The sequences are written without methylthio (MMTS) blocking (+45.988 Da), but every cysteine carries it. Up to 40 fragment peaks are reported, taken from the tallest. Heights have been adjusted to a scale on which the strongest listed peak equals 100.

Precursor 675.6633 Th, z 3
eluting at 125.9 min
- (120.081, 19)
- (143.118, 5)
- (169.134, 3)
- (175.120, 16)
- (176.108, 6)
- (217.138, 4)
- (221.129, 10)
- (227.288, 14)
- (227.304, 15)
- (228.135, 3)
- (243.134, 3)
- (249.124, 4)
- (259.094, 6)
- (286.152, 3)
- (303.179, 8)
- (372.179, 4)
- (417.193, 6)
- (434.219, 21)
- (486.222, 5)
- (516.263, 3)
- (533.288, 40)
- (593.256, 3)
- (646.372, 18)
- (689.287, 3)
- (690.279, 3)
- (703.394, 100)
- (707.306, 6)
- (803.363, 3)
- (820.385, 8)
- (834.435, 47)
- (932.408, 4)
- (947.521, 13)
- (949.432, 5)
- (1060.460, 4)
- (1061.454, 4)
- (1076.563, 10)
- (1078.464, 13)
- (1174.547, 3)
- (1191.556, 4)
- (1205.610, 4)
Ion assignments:
175.120: y1
303.179: y2
434.219: y3
533.288: y4
646.372: y5
703.394: y6
834.435: y7
947.521: y8
1076.563: y9
1205.610: y10
249.124: b2
593.256: b6
707.306: b7
820.385: b8
949.432: b9
1078.464: b10
1191.556: b11
286.152: y2-NH3
417.193: y3-NH3
516.263: y4-NH3
689.287: b7-H2O
690.279: b7-NH3
803.363: b8-NH3
932.408: b9-NH3
1060.460: b10-H2O
1061.454: b10-NH3
221.129: a2
228.135: int(NL)
243.134: int(LE)
259.094: int(EE)
372.179: int(LEE)
486.222: int(ENLE)
120.081: imm F
Top hit: FTSGAENLEELMGIVMQR
Probability correct: 0.99
Runners-up: none
PTMs: none
Mass error: -1.3 ppm
Explained intensity: 89%
Backbone bonds with an ion: 13 of 17
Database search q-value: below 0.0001
Protein: CBS domain-containing protein CBSCBSPB3 (CBSCBSPB3, Q9LF97)
Protein positions: 431-448
Protein's organism: Arabidopsis thaliana
Precursor neutral mass: 2023.968 Da
Residues whose order the peaks leave open: F1-T2, S3-E6

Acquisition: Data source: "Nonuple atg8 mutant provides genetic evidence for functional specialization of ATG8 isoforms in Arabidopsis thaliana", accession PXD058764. Sample species: Arabidopsis thaliana. Conditions of this sample: strain: Col-0; material: seedlings, 7-day-old; extract: streptavidin pull-down of biotinylated proteins, on-bead trypsin digest. Digestion protease: trypsin. Acquisition: HCD on Orbitrap Exploris 480.